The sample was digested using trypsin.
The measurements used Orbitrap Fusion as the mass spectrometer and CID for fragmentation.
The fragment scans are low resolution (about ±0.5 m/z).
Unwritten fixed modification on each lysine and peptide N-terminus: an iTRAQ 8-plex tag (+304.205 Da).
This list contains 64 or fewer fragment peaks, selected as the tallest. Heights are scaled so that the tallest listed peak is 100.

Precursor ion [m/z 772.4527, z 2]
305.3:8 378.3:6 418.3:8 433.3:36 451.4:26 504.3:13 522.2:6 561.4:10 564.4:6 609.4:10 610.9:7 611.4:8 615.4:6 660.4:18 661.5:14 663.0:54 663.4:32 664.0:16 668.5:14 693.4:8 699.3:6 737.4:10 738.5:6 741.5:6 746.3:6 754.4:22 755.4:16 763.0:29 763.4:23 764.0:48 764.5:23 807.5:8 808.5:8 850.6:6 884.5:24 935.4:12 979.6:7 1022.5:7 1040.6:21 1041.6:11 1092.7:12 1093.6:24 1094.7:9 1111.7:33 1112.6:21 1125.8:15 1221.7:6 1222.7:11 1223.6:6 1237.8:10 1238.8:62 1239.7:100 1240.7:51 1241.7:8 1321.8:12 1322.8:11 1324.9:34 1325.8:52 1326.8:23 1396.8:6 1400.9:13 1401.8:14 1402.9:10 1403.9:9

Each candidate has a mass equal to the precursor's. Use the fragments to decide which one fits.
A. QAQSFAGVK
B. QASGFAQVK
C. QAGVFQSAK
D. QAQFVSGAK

Choose C, QAGVFQSAK.

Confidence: almost certain
Annotation: 451.4 is y1, 522.2 is y2, 609.4 is y3, 737.4 is y4, 884.5 is y5, 1040.6 is y7, 1111.7 is y8, 433.3 is b1, 504.3 is b2, 561.4 is b3, 660.4 is b4, 807.5 is b5, 935.4 is b6, 1022.5 is b7, 1093.6 is b8, 763.4 is precursor-H2O++, 738.5 is y4 M+1, 1041.6 is y7 M+1, 1112.6 is y8 M+1